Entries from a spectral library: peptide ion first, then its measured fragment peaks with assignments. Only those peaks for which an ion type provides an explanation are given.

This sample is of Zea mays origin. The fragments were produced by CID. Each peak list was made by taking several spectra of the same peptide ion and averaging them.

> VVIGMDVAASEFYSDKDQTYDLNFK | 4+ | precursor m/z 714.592
199.140	28 b2
294.177	14 y2
304.091	25 internal GMD
408.219	32 y3
521.300	25 y4
595.270	23 y14^3
615.310	40 b6
636.324	54 y5
693.829	18 y11^2
737.339	80 y12^2
785.412	36 b8
799.386	38 y6
818.871	100 y13^2
856.450	30 b9
886.403	22 y23^3
892.403	87 y14^2
900.434	20 y7
925.467	22 b10-H2O
956.931	18 y15^2
957.419	19 y15^2 isotope
1000.441	27 y16^2
1000.946	45 y16^2 isotope
1071.479	16 y18^2
Conf.: very high

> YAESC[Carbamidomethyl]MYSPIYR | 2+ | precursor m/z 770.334
207.109	10 a2
235.102	16 b2
338.175	9 y2
359.095	9 internal ESC[Carbamidomethyl]-H2O
364.144	25 b3
377.105	8 internal ESC[Carbamidomethyl]
451.174	15 b4
545.238	9 y8^2
548.310	61 y4
593.193	9 b5-H2O
611.202	13 b5
635.341	90 y5
653.272	11 y10^2
688.792	9 y11^2
724.231	7 b6-H2O
742.240	16 b6
761.318	15 precursor-H2O^2
798.402	100 y6
905.303	10 b7
929.441	59 y7
992.333	8 b8
1089.471	38 y8
1176.502	42 y9
1305.542	16 y10
Conf.: very high

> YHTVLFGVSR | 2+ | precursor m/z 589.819
239.110	3 internal HT
273.129	10 a2
301.124	38 b2
384.160	5 b3-H2O
402.170	14 b3
418.233	7 y4
473.243	2 a4
483.228	5 b4-H2O
499.274	18 y9-H2O^2
501.236	5 b4
508.280	25 y9^2
548.276	3 y5-NH3
565.301	21 y5
580.805	38 precursor-H2O^2
586.328	2 a5
596.309	2 b5-H2O
614.319	5 b5
661.355	2 y6-NH3
678.383	33 y6
761.389	2 b6
777.450	42 y7
860.487	18 y8-H2O
878.496	100 y8
1015.553	3 y9
Conf.: very high

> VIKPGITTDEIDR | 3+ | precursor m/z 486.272
290.139	8 y2
403.223	27 y3
495.320	6 b5
514.253	9 y4-H2O
532.263	51 y4
549.767	8 y10-H2O^2
558.770	31 y10^2
580.409	5 a6
608.403	21 b6
613.811	12 y11-H2O^2
622.818	61 y11^2
629.279	5 y5-H2O
647.289	100 y5
679.360	13 y12^2
691.439	8 b7-H2O
709.451	12 b7
730.325	10 y6-H2O
748.336	82 y6
849.381	40 y7
962.465	6 y8
1019.487	12 y9
1116.537	24 y10
Conf.: very high

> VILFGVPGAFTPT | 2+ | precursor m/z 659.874
217.114	29 y2
226.111	5 internal PGA
304.160	10 internal FGV
318.164	17 y3
326.239	5 b3
373.177	6 internal PGAF
417.244	22 internal LFGV
431.256	6 internal ILFG
502.332	6 a5
530.326	35 b5
601.399	33 a6
611.384	5 b6-H2O
629.393	62 b6
672.328	29 y7-H2O
690.333	100 y7
771.396	7 y8-H2O
783.463	6 b8
789.411	6 y8
854.501	18 b9
993.488	7 y10
1001.571	9 b10
1102.610	7 b11
Conf.: very high